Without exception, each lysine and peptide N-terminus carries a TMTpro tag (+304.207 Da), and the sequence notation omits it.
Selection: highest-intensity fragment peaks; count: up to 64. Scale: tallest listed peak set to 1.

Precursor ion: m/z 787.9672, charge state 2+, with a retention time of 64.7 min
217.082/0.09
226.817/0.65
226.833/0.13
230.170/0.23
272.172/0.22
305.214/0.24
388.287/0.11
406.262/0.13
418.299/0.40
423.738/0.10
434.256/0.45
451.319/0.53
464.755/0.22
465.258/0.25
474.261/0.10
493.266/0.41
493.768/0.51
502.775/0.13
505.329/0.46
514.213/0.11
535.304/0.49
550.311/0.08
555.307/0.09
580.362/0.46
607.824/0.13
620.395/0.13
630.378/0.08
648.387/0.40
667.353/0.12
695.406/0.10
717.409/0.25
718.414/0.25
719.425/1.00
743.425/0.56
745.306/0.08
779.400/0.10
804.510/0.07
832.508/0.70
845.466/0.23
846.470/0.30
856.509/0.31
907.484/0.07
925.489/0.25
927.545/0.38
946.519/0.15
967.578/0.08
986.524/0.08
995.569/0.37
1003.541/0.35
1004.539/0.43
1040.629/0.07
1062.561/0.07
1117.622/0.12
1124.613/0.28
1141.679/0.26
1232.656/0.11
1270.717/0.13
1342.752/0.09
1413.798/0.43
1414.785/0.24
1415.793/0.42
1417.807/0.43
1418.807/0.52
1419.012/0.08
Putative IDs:
- ETIALYEK: 0.99
Modifications: only the fixed ones
Elemental formula: C60[13C]14H121N11[15N]4O21
Precursor mass error: -0.9 ppm
Matched intensity: 42%
Bond coverage: 7 of 7
Identified fragments:
b4	719.425
b5	832.508
y3	743.425
y1	451.319
b2	535.304
y2	580.362
b1	434.256
b3	648.387
y5	927.545
b6	995.569
y4	856.509
b7	1124.613
y7	1141.679
tag ion	305.214
a1	406.262
a3	620.395
a6	967.578
b3-H2O	630.378
y6	1040.629
a5	804.510

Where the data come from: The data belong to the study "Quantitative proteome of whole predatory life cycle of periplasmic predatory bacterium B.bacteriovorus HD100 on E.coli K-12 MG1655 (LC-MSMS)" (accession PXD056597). The analysed material came from Bdellovibrio bacteriovorus HD100. Recorded for this sample: strain: HD100 and K-12 MG1655; material: cell pellet; genotype: wild type; medium: Ca/HEPES buffer. Digestion was done with trypsin. Acquired on Orbitrap Fusion Lumos.